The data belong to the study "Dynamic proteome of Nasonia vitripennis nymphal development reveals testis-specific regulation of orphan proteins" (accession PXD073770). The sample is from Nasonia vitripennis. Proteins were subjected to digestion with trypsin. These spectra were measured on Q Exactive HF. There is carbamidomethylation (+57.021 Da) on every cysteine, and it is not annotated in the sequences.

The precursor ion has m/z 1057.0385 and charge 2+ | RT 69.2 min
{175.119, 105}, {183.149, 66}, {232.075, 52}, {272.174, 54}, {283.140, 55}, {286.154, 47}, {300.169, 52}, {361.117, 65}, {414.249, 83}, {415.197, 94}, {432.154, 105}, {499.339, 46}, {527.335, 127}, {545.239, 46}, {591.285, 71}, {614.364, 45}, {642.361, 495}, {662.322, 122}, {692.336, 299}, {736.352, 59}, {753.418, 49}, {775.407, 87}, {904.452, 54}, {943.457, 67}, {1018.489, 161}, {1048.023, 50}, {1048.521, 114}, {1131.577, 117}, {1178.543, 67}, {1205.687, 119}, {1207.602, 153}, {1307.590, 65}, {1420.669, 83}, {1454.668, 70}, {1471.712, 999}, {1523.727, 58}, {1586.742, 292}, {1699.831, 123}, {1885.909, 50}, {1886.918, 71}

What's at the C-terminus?
The residue is arginine (R).

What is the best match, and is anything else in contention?
KVWLDPNEINEIANTNSR (99%)

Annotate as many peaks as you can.
y1 175.119; internal-WL-CO 272.174; internal-VW 286.154; internal-WL 300.169; b3 414.249; internal-WLD 415.197; a4 499.339; b4 527.335; y5 591.285; a5 614.364; b5 642.361; y6 662.322; y13^2+ 736.352; y7 775.407; y8 904.452; y16^2+ 943.457; y9 1018.489; precursor-H2O^2+ 1048.023; precursor-NH3^2+ 1048.521; y10 1131.577; y13 1471.712; y14 1586.742; y15 1699.831; y16 1885.909; y16 isotope 1886.918

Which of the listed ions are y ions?
y1, y5, y6, y7, y8, y9, y10, y13, y14, y15 and y16.

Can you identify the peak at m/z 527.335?
Ion b4 is the peak at m/z 527.335: the first 4 residues (KVWL), charge 1+.

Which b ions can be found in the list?
b3, b4 and b5.